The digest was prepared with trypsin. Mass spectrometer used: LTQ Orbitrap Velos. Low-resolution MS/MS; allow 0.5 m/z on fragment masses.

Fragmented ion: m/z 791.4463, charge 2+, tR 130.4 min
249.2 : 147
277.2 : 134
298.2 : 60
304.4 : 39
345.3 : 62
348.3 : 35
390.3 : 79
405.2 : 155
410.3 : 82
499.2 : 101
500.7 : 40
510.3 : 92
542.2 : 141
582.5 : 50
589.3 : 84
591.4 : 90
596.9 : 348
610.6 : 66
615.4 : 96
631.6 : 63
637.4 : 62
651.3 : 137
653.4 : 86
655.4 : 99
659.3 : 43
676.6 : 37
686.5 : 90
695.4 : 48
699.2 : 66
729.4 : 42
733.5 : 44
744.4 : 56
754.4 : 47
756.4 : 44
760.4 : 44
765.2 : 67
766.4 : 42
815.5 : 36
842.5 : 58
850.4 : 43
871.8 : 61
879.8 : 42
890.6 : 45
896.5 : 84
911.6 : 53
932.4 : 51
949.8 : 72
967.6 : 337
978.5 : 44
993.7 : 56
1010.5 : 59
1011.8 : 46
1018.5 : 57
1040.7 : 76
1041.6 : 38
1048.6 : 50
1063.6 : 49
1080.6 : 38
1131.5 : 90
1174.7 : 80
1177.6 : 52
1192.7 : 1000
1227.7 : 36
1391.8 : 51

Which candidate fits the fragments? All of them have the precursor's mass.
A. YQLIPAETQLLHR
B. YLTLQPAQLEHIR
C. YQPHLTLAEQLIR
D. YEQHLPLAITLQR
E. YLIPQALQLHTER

E.

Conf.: 0.99
Interpreted peaks:
  249.2 a2
  277.2 b2
  390.3 b3
  405.2 y3
  542.2 y4
  596.9 y10++
  615.4 b5
  637.4 y5-H2O
  653.4 y11++
  655.4 y5
  686.5 b6
  896.5 y7
  967.6 y8
  1040.7 b9
  1041.6 b9 iso1
  1174.7 y10-H2O
  1177.6 b10
  1192.7 y10